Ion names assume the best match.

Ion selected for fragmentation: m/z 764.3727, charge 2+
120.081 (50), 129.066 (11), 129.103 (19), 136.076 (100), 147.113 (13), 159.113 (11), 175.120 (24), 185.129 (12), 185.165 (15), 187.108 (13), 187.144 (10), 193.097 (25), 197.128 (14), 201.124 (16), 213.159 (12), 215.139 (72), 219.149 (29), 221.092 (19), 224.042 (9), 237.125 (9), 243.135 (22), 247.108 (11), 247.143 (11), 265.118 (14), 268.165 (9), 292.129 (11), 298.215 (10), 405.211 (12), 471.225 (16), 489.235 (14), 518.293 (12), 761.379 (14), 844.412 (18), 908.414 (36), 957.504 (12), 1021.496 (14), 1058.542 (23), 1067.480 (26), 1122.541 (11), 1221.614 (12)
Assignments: 175.12 y1, 405.21 y3, 518.29 y4, 761.38 y6, 908.41 y7, 1021.50 y8, 1122.54 y9, 243.14 b2, 844.41 y7-CH4SO, 957.50 y8-CH4SO, 1058.54 y9-CH4SO, 1221.61 y10-CH4SO, 489.24 b4-H2O, 215.14 a2, 237.13 internal YT-CO, 247.11 internal YT-H2O, 265.12 internal YT, 136.08 imm(Y)
Matches:
#1 EIYTLM(+15.99)NELTER | 99%
Mods: oxidation on M6
Elemental formula: C65H106N16O24S
Error: +1.4 ppm
Share of listed intensity explained: 54%
Cleavages seen: 8 of 11
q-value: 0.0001
Measured neutral mass: 1526.731 Da
Order not fixed by the main ion series: E1-I2, N7-E8, T10-E11

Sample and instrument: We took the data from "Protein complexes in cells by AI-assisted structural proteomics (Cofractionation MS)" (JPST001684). This sample is of Bacillus subtilis subsp. subtilis str. 168 origin. Sample details: strain: 168. The protease here was trypsin. Analysis was carried out on Q Exactive.